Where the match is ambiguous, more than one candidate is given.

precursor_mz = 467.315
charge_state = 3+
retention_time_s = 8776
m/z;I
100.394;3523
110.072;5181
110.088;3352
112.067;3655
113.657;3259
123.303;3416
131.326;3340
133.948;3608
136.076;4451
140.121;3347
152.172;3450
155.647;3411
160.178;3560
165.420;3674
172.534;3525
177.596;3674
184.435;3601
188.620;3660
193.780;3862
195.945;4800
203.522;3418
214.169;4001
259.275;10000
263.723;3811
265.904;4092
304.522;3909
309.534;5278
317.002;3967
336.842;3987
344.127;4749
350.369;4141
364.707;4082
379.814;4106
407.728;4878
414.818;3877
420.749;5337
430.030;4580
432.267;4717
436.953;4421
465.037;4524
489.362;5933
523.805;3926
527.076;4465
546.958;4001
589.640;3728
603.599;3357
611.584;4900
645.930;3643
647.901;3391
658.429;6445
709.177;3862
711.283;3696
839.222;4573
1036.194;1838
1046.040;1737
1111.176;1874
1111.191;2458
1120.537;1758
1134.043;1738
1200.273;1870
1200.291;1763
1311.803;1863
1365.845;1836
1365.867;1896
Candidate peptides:
* [TMT6plex]-TTLLPGVLK[TMT6plex], probability 90%
Modified residues: a TMT 6/10/11-plex tag on the N-terminus and a TMT 6/10/11-plex tag on K9
Calculated mass: 1398.9216 Da
Explained intensity: 7%
Protein: Phenylalanyl-tRNA synthetase beta chain (MGAL_10B012203, A0A8B6DZJ3)
Species: Mytilus galloprovincialis
Observed mass: 1398.923 Da
Ion assignments: b2 432.27, y2 489.36, b4 658.43

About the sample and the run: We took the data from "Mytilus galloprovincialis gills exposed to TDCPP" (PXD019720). Sample from Mytilus galloprovincialis. Recorded for this sample: run type: fraction series; material: gills; mixed conditions: control, solvent control (acetone) and TDCPP 10 µg/L at 7 and 28 days; extract: high pH reversed-phase peptide fraction; fraction: fraction 8. Digestion was done with trypsin. MS/MS acquired on LTQ Orbitrap Elite.